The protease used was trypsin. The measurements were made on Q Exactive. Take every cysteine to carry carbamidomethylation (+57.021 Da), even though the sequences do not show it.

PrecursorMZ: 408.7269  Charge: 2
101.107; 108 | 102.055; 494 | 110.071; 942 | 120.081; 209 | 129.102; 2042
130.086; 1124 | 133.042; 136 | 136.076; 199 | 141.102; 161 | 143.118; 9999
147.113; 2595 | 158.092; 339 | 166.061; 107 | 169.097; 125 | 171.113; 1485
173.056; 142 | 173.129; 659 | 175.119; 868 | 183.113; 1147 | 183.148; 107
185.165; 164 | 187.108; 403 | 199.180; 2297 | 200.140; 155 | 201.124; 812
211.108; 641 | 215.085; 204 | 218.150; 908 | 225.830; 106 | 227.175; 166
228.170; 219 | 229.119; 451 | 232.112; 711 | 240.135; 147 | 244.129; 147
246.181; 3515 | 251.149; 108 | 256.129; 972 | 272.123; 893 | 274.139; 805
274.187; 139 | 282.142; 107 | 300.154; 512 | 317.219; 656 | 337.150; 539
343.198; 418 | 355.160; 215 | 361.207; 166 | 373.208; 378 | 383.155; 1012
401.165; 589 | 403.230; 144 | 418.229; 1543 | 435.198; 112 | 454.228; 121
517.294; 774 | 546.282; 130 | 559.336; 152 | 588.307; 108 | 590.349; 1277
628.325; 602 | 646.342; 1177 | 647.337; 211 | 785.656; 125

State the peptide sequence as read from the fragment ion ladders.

The precursor ion at m/z 408.7269 carries charge 2+, so its neutral mass is 815.439 Da.

y ions in order from the C-terminus, measured from water plus a proton (19.018):
y1 147.113: +128.095 = K
y2 246.181: +99.068 = V
y3 361.207: +115.026 = D
y4 418.229: +57.022 = G
y5 517.294: +99.065 = V
y6 646.342: +129.048 = E
Gap from the last y ion to MH+: 170.10 = a gap that may be A + V, or G + L/I (this step gives no order)

With a proton (1.007) as the starting point, the b ladder from the N-terminus reads:
b2 171.113: +170.106 = a gap that may be A + V, or G + L/I (this step gives no order)
b3 300.154: +129.041 = E

Result: <gap 170.106>EVGDVK, incomplete where a mass is shown.

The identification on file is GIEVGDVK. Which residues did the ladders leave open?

GI weighs 170.106, for the gap of 170.106.
The peptide's calculated mass is 815.439 Da.

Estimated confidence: 0.99
Peak identities:
immonium K 101.107
immonium E 102.055
y1-18 129.102
y1-17 130.086
a2 143.118
y1 147.113
b2 171.113
int GD 173.056
int EV-28 201.124
int EV-18 211.108
y2-18 228.170
int EV 229.119
y2 246.181
int VGD 272.123
b3-18 282.142
b3 300.154
y3-18 343.198
y3 361.207
int EVGD 401.165
y4 418.229
y5 517.294
y6-18 628.325
y6 646.342